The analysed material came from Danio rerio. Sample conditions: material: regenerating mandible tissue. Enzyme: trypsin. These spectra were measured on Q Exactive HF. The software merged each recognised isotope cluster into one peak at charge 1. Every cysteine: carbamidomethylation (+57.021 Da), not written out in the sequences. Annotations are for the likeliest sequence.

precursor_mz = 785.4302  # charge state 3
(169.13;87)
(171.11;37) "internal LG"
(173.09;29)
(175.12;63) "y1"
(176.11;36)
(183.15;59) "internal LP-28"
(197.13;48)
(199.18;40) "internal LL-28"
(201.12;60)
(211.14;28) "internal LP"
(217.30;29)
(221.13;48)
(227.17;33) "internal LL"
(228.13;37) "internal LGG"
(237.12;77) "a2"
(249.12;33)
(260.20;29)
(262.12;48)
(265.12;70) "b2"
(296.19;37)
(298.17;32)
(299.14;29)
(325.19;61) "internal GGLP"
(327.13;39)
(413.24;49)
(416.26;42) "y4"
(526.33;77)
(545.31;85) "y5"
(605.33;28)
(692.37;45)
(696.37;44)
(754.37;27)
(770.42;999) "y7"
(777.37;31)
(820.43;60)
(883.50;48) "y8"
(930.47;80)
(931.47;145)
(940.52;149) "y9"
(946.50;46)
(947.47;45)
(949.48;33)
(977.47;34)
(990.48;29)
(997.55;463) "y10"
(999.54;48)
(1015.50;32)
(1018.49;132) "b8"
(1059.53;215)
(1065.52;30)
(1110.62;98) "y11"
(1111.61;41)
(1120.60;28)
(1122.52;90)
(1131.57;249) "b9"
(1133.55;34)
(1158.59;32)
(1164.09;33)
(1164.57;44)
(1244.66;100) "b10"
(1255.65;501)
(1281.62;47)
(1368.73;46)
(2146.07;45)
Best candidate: TYVYKYEALLLGGLPQEGLAR
Estimated probability: 99%
Not ruled out: none
Mods: none
Chemical formula: C110H172N26O31
Theoretical neutral mass: 2353.2682 Da
Intensity explained: 52%
Measured neutral mass: 2353.269 Da
Order taken from the database: T1-Y2, V3-A8, P15-Q16, G18-A20